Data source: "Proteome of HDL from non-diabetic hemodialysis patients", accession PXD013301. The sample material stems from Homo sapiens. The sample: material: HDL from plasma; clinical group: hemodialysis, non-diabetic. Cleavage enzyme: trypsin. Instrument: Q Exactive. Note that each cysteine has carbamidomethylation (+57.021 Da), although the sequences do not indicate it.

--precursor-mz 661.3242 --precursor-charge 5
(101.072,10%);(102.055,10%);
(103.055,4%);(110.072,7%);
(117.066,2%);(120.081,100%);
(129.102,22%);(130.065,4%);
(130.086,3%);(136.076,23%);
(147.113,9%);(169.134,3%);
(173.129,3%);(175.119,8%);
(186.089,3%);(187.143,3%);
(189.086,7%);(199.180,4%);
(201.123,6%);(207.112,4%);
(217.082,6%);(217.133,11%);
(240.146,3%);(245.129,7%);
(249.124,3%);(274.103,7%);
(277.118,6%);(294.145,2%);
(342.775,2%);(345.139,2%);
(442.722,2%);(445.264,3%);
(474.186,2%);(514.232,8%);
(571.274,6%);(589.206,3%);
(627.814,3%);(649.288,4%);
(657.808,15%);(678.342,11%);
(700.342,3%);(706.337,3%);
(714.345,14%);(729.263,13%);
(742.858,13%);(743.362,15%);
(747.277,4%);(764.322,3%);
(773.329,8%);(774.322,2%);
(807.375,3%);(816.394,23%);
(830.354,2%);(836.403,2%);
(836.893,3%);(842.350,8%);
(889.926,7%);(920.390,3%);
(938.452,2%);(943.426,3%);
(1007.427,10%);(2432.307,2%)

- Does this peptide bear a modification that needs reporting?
  No modifications to list.

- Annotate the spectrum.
  101.072 = immonium Q, 102.055 = immonium E, 110.072 = immonium H, 120.081 = immonium F, 136.076 = immonium Y, 173.129 = int(SI-CO), 175.119 = y1, 201.123 = int(SI), 217.133 = int(PF-CO), 245.129 = int(PF), 249.124 = int(FE-CO), 277.118 = int(FE), 442.722 = y6^2, 445.264 = y3, 571.274 = y8^2, 627.814 = y9^2, 649.288 = b5, 657.808 = b11^2, 678.342 = y10^2, 714.345 = b12^2, 742.858 = y11^2, 743.362 = y11^2 M+1, 764.322 = b6, 816.394 = y12^2, 836.403 = b14^2, 889.926 = y13^2, 938.452 = y14^2

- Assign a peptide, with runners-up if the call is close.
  {"YDKNQDVHSINLPFFETLQEYFERNR": 0.99}

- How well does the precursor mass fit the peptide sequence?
  Theoretical m/z 661.3231; mass error +1.6 ppm.

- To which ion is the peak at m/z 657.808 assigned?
  m/z 657.808 = b11^2; the first 11 residues (YDKNQDVHSIN), charge 2+.

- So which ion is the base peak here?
  Ion: immonium F. m/z: 120.081. Corresponds to the immonium ion of phenylalanine.